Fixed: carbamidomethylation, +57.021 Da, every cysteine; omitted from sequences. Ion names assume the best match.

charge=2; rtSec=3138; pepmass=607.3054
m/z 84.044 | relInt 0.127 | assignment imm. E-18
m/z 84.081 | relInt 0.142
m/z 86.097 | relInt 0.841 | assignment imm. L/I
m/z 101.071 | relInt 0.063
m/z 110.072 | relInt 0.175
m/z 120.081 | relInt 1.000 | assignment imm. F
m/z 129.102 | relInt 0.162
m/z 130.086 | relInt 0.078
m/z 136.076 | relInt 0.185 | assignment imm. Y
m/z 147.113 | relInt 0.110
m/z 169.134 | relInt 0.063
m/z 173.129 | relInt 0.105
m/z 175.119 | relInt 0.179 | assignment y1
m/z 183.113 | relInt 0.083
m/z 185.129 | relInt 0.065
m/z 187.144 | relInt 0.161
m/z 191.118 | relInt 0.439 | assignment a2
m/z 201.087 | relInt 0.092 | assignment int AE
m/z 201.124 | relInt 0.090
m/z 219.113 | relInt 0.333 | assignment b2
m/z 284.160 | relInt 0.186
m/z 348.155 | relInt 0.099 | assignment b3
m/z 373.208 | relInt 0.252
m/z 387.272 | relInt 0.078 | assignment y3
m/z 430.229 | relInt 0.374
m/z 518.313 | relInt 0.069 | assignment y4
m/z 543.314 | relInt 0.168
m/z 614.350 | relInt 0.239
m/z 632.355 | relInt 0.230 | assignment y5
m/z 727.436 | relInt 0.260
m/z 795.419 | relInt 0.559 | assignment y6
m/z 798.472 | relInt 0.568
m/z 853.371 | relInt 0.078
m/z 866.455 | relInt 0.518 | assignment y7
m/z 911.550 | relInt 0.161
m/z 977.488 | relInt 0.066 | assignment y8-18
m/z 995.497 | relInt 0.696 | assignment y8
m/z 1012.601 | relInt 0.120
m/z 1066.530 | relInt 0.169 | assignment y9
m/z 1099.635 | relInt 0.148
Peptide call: FAEAYNMLVR
Conf.: firm, 99%
Modifications: none; Calculated mass: 1212.5961 Da; Explained intensity: 60%; Backbone bonds with an ion: 8 of 9; Species: Schistosoma mansoni; Neutral mass: 1212.596 Da; Order taken from the database: L8-V9

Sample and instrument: The biological source of the sample is Schistosoma mansoni. Sample details: material: esophageal fragment; time: adult, 45 days after mouse infection. The digestion used trypsin.